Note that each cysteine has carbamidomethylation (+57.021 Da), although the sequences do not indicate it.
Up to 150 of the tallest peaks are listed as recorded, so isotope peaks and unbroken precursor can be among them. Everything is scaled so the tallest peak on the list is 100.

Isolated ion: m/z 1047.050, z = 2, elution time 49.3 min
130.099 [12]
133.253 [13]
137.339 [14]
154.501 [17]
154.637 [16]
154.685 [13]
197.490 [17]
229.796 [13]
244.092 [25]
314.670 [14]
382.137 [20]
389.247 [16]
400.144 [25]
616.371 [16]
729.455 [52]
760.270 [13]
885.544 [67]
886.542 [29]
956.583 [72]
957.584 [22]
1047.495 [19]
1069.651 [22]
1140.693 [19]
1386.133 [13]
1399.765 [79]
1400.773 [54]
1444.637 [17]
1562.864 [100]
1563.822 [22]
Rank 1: DGASSIYGSDAIAGVINIITR
Certainty: probable
Next best: none close
Modifications: none
Molecular formula: C90H149N25O32
Explained intensity: 72%
Bonds covered: 10 of 20
Precursor neutral mass: 2092.085 Da
Residues the ladder does not order: D1-A3, S4-I6, G8-D10, G14-V15, N17-I18, I19-R21
Fragment matches:
244.092: b3
389.247: y3
400.144: b5-18
616.371: y5
729.455: y6
885.544: y8
886.542: y8 iso1
956.583: y9
957.584: y9 iso1
1069.651: y10
1140.693: y11
1399.765: y14
1400.773: y14 iso1
1562.864: y15

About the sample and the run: The proteins had been digested by trypsin. Setup: Q Exactive, HCD.